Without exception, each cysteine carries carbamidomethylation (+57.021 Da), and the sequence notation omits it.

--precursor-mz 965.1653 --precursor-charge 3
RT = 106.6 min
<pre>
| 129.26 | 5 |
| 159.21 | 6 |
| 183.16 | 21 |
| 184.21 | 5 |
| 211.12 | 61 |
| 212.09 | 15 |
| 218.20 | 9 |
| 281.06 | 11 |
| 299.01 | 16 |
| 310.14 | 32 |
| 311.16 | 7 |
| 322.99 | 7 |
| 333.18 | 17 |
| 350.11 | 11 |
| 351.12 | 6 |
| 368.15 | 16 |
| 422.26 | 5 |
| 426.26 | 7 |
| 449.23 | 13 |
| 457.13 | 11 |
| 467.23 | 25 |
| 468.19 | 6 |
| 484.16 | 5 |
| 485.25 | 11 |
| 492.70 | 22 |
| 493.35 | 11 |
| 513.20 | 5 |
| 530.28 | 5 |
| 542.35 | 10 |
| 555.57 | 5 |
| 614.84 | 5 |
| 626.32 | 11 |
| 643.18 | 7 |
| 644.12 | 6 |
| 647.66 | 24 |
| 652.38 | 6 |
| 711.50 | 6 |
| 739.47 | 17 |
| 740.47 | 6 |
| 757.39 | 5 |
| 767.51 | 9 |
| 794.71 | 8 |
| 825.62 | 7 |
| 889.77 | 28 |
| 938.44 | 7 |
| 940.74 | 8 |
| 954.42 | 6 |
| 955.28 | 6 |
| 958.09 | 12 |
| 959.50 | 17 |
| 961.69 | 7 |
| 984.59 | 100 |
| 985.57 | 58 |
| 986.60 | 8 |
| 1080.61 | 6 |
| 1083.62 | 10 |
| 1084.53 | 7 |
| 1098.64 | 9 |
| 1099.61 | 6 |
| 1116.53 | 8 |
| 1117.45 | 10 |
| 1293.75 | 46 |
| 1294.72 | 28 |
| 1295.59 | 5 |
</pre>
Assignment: GGWDNLLCSIPGGSSVPLVPAEQIIDAK [90%]
Modifications: only the fixed ones
Chemical formula: C128H205N33O41S
Monoisotopic mass: 2892.4691 Da
Explained intensity: 52%
Bond coverage: 8 of 27
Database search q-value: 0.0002
From protein: NADH-quinone oxidoreductase subunit F (nuoF, A0AAX3WMA2)
Residues: 275-302
Species: Methylorubrum extorquens
Observed mass: 2892.474 Da
Annotated peaks:
159.21	immonium W
218.20	y2
333.18	y3
492.70	y9^2
513.20	b5-NH3
530.28	b5
542.35	y5-NH3 or y10^2
626.32	b6-NH3
643.18	b6
647.66	y12^2
739.47	b7-NH3
889.77	y18^2
959.50	precursor-H2O^3
984.59	y9
985.57	y9 13C
1083.62	y10
1084.53	y10 13C
1098.64	b10-H2O
1099.61	b10-H2O 13C
1116.53	b10
1117.45	y22-H2O^2 or y22-NH3^2
1293.75	y12
1294.72	y12 13C

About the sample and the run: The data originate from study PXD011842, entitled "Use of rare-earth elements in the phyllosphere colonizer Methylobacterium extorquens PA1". Species of origin: Methylorubrum extorquens PA1. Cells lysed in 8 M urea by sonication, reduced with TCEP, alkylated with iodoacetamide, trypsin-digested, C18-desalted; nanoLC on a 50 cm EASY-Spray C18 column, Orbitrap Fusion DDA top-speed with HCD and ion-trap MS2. Sample details: strain: PA1; material: bacterial cells. Digestion enzyme: trypsin. Spectra from Orbitrap Fusion, fragmentation method HCD. Fragment tolerance: 0.5 m/z.